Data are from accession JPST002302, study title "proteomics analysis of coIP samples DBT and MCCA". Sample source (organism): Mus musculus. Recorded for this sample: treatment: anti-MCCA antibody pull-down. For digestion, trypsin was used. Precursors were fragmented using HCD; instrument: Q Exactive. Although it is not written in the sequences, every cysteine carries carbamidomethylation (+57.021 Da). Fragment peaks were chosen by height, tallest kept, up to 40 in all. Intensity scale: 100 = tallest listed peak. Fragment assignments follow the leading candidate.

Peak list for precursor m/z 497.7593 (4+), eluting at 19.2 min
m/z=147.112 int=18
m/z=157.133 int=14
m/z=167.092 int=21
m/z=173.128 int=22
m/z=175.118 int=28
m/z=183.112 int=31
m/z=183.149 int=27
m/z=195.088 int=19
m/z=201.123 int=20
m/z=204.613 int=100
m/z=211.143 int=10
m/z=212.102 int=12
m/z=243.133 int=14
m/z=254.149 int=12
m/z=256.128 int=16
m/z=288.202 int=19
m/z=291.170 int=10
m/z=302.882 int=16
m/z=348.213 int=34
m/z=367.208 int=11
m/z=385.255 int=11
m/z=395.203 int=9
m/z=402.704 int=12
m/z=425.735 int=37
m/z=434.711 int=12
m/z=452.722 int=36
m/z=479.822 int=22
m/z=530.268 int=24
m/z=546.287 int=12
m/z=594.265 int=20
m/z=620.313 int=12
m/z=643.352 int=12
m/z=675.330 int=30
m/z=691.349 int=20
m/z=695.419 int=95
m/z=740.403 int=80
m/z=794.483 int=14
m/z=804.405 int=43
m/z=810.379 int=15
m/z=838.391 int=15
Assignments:
- y1+, 175.118
- b2+, 256.128
- y8++, 402.704
- y6-CH4SO+, 530.268
- y6+, 594.265
- b6+, 620.313
- y7-CH4SO+, 643.352
- b7+, 691.349
- y8-CH4SO+, 740.403
- y8+, 804.405
Candidate: [+42.0106]-VNIHGGAVSLGHPIGM[+15.9949]SGAR (tentative)
Neutral mass: 1987.008 Da